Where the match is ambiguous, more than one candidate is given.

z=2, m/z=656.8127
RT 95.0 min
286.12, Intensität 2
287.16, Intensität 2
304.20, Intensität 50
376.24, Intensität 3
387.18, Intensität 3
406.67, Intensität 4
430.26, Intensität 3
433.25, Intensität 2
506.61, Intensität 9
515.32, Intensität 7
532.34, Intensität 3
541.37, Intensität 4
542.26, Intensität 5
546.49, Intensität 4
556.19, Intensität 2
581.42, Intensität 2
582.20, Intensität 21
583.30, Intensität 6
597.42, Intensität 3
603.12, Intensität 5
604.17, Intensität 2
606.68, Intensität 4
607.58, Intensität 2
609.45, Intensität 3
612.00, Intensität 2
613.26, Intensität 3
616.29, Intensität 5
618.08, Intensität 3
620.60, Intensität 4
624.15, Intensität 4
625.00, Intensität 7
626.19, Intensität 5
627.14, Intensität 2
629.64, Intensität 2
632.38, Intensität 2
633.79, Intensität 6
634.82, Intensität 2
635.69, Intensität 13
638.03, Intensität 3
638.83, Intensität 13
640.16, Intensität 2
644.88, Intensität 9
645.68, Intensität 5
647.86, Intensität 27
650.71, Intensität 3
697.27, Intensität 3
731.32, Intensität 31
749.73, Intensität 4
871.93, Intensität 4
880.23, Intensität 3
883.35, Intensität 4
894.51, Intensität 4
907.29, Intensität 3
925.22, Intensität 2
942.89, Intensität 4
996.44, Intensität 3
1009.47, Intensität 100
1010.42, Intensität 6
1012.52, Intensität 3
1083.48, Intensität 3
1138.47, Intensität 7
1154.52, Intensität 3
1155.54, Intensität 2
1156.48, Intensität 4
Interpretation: [TMT6plex]-SIGEDYDER, probability 0.99
Precursor error: -2.8 ppm | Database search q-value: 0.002 | Specificity: one end was not made by the enzyme | Residues the ladder does not order: G3-E4
Peak assignments:
286.12, Intensität 2 y2-18
287.16, Intensität 2 y2-17
304.20, Intensität 50 y2
376.24, Intensität 3 unknown
387.18, Intensität 3 unknown
406.67, Intensität 4 unknown
430.26, Intensität 3 b2
433.25, Intensität 2 unknown
506.61, Intensität 9 unknown
515.32, Intensität 7 unknown
532.34, Intensität 3 unknown
541.37, Intensität 4 unknown
542.26, Intensität 5 unknown
546.49, Intensität 4 unknown
556.19, Intensität 2 unknown
581.42, Intensität 2 unknown
582.20, Intensität 21 y4
583.30, Intensität 6 y4 M+1
597.42, Intensität 3 unknown
603.12, Intensität 5 unknown
604.17, Intensität 2 unknown
606.68, Intensität 4 unknown
607.58, Intensität 2 unknown
609.45, Intensität 3 unknown
612.00, Intensität 2 unknown
613.26, Intensität 3 unknown
616.29, Intensität 5 b4
618.08, Intensität 3 unknown
620.60, Intensität 4 unknown
624.15, Intensität 4 unknown
625.00, Intensität 7 unknown
626.19, Intensität 5 unknown
627.14, Intensität 2 unknown
629.64, Intensität 2 unknown
632.38, Intensität 2 unknown
633.79, Intensität 6 unknown
634.82, Intensität 2 unknown
635.69, Intensität 13 unknown
638.03, Intensität 3 unknown
638.83, Intensität 13 unknown
640.16, Intensität 2 unknown
644.88, Intensität 9 unknown
645.68, Intensität 5 unknown
647.86, Intensität 27 p-18(2+)
650.71, Intensität 3 unknown
697.27, Intensität 3 y5
731.32, Intensität 31 b5
749.73, Intensität 4 unknown
871.93, Intensität 4 unknown
880.23, Intensität 3 unknown
883.35, Intensität 4 y7
894.51, Intensität 4 b6
907.29, Intensität 3 unknown
925.22, Intensität 2 unknown
942.89, Intensität 4 unknown
996.44, Intensität 3 y8
1009.47, Intensität 100 b7
1010.42, Intensität 6 b7 M+1
1012.52, Intensität 3 unknown
1083.48, Intensität 3 unknown
1138.47, Intensität 7 b8
1154.52, Intensität 3 unknown
1155.54, Intensität 2 unknown
1156.48, Intensität 4 unknown

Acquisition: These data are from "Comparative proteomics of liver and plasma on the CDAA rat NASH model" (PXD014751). The sample is from Rattus norvegicus. Experimental condition: strain: Han Wistar (RjHan:WI); time: 12 weeks on diet; diet: CDAA and CSAA animals mixed in one TMT plex. Protease used: trypsin. The fragmentation method was CID, and the measurements were made on Orbitrap Fusion Lumos. Fragment masses are of low resolution, good to about 0.5 m/z.